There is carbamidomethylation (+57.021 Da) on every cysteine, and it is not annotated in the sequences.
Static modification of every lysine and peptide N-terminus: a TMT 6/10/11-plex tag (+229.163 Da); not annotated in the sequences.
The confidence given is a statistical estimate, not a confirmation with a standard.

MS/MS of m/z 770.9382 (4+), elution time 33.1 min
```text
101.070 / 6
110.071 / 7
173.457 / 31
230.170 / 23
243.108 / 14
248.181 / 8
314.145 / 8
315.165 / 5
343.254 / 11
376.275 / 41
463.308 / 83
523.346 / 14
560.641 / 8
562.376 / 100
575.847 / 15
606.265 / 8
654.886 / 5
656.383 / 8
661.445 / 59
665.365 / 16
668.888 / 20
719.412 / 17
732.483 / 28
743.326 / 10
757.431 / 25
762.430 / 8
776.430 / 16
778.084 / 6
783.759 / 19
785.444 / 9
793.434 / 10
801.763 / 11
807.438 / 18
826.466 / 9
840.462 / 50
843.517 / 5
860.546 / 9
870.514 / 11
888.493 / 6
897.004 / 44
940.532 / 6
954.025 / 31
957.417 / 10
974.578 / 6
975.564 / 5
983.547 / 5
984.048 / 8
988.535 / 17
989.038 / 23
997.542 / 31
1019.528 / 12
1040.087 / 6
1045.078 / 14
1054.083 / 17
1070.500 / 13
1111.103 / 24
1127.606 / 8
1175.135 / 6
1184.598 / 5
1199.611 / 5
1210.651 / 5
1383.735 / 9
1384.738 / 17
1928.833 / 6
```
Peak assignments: 376.275 y1; 463.308 y2; 562.376 y3; 661.445 y4; 732.483 y5; 860.546 y6; 974.578 y7; 793.434 b5; 575.847 b6^2; 668.888 b7^2; 719.412 b8^2; 776.430 b9^2; 840.462 b10^2; 897.004 b11^2; 954.025 b12^2; 997.542 b13^2; 1054.083 b14^2; 1111.103 b15^2; 1175.135 b16^2; 1210.651 b17^2; 843.517 y6-NH3; 888.493 b11-NH3^2; 988.535 b13-H2O^2; 1045.078 b14-H2O^2; 243.108 NQ internal; 314.145 NQA internal; 315.165 LNS internal; 101.070 imm. Q; 230.170 tag ion; 989.038 b13-H2O^2 iso1
Proposed sequence: YTALDKWTNQLNSLNQAVVSK 0.99
PTMs: only the fixed ones
Chemical formula: C130[13C]12H229N32[15N]3O40
Theoretical neutral mass: 3079.7275 Da
Precursor error: -1.2 ppm
Matched intensity: 67%
Backbone bonds with an ion: 16 of 20
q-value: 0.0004
Source protein: COP9 signalosome complex subunit 2 (COPS2, P61201)
Protein's organism: Homo sapiens
Observed mass: 3079.724 Da
Order not shown by the fragments: Y1-D5

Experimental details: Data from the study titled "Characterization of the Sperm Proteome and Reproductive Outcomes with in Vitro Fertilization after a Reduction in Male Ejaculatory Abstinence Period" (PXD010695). The sample comes from Homo sapiens. Conditions of this sample: material: sperm from semen; clinical group: normal. Proteolytic enzyme: trypsin. Recorded with HCD fragmentation (instrument: Orbitrap Fusion).